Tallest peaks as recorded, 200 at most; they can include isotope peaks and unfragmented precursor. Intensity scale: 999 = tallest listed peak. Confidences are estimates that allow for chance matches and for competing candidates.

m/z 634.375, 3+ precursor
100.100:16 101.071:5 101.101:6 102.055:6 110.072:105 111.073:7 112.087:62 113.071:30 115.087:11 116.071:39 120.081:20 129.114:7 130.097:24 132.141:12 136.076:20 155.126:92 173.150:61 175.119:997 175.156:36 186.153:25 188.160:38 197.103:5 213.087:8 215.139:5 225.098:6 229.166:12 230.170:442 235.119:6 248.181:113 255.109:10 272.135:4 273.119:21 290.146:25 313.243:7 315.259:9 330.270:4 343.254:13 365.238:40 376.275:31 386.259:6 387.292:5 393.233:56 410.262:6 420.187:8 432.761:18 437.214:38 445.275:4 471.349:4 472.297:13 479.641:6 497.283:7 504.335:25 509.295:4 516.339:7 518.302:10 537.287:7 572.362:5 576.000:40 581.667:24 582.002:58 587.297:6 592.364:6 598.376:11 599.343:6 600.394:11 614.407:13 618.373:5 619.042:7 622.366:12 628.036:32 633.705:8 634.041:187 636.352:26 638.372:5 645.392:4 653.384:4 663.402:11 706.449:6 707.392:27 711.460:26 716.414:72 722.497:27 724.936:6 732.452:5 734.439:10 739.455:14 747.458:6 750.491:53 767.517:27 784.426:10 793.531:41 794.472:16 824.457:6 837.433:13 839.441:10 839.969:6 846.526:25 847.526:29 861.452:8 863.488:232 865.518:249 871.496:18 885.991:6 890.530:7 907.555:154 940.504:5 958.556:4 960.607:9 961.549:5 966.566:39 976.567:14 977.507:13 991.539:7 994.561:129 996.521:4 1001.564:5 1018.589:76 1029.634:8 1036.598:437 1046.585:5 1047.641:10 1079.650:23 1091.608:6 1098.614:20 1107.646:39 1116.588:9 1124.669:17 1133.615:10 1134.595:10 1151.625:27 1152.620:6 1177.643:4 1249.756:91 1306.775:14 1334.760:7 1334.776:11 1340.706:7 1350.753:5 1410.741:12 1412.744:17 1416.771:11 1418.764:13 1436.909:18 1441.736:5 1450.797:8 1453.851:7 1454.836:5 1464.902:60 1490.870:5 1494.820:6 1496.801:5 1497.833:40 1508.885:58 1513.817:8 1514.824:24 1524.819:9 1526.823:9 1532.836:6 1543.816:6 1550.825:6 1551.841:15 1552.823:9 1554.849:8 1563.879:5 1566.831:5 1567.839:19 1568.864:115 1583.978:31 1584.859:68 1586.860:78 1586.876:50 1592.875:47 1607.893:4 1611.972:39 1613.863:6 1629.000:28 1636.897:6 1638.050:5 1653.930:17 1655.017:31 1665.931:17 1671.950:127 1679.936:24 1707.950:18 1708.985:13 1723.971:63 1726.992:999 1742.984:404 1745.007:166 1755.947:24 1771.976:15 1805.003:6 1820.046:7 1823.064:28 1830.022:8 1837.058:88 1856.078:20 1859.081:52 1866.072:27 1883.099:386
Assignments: b8 at 1726.992, y1 at 175.119, cleaved tag at 230.170, y6 at 1036.598, b3 at 865.518, y5 at 907.555, b4 at 994.561, y6-H2O at 1018.589, Imm-R-NH3 at 112.087, b6 at 1464.902, y8 at 1508.885, b1 at 393.233, b2 at 750.491, a1 at 365.238, a4 at 966.566, b7 at 1611.972, b5 at 1107.646, y3 at 437.214, a7 at 1583.978, a2 at 722.497, y7 at 1151.625, y2 at 290.146, a5 at 1079.650, y2-NH3 at 273.119, Imm-Y at 136.076, Imm-F at 120.081, a6 at 1436.909, y4 at 794.472, b8-H2O at 1708.985, int EIK[TMT6plex] at 600.394, y7-H2O at 1133.615, y7-NH3 at 1134.595, y3-NH3 at 420.187, y5-NH3 at 890.530, Imm-R at 129.114, Imm-E at 102.055, y7 M+1 at 1152.620, int EIK[TMT6plex]F at 747.458, y8-H2O at 1490.870, y2-H2O at 272.135, y5-H2O²⁺ at 445.275, int IK[TMT6plex] at 471.349
Shortlist: {"[TMT6plex]-YK[TMT6plex]DEIK[TMT6plex]FDR": "high, 99%"}
Mods: a TMT 6/10/11-plex tag on the N-terminus, a TMT 6/10/11-plex tag on K2 and a TMT 6/10/11-plex tag on K6
Monoisotopic mass: 1900.1027 Da
Matched intensity: 49%
Order not fixed by the main ion series: none

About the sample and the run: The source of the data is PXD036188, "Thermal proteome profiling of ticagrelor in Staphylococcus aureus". The sample material stems from Staphylococcus aureus. Two-dimensional thermal proteome profiling (temperature and ticagrelor concentration) was used to find proteins whose stability or abundance changes when Staphylococcus aureus lysate or live cells are exposed to the antiplatelet drug ticagrelor. This was part of a study of drug combinations in Gram-positive bacteria, where ticagrelor synergised with cationic antibiotics. Conditions of this sample: tmt mix: ticagrelor doses and temperatures (2D thermal proteome profiling). Digestion: trypsin. Instrument: Q Exactive.